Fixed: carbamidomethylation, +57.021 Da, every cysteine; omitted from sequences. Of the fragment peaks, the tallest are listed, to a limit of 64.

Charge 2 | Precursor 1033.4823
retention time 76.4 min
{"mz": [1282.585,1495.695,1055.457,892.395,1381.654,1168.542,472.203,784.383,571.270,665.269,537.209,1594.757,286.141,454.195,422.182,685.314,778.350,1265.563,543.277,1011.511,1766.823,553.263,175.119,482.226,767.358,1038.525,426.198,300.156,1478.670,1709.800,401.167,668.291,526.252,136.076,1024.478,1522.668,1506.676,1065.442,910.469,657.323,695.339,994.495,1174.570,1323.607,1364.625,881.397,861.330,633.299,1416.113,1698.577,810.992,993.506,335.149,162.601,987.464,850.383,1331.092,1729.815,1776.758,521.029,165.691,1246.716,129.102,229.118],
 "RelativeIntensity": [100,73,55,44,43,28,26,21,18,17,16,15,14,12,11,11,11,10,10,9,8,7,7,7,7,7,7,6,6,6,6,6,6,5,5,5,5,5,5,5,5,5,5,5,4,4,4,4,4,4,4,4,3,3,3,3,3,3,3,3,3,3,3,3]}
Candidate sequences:
* ADLGDVNVNLYNLQDSCR (0.99)
Molecular formula: C85H136N26O32S
Mass error: -1.7 ppm
Intensity explained: 85%
Bond coverage: 15 of 17
Protein match: Guanidino acid hydrolase, mitochondrial (AGMAT, Q9BSE5)
Location: 122-139
Taxon: Homo sapiens
Measured neutral mass: 2064.950 Da
Residues the ladder does not order: A1-L3
Fragment ions:
- 136.076: Y immonium
- 175.119: y1+
- 229.118: int(DL)
- 286.141: int(DLG)
- 300.156: b3+
- 335.149: y2+
- 401.167: int(DLGD)
- 422.182: y3+
- 454.195: b5-H2O+
- 472.203: b5+
- 537.209: y4+
- 543.277: a6+
- 553.263: b6-H2O+
- 571.270: b6+
- 657.323: a7+
- 665.269: y5+
- 668.291: b7-NH3+
- 685.314: b7+
- 767.358: b8-NH3+
- 778.350: y6+
- 784.383: b8+
- 881.397: b9-NH3+
- 892.395: y7+
- 993.506: b10-H2O+
- 1011.511: b10+
- 1024.478: precursor-H2O++
- 1055.457: y8+
- 1168.542: y9+
- 1174.570: b11+
- 1265.563: y10-NH3+
- 1282.585: y10+
- 1364.625: y11-NH3+
- 1381.654: y11+
- 1478.670: y12-NH3+
- 1495.695: y12+
- 1594.757: y13+
- 1709.800: y14+
- 1766.823: y15+

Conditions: This one is from Homo sapiens. Tandem mass spectra were obtained by HCD.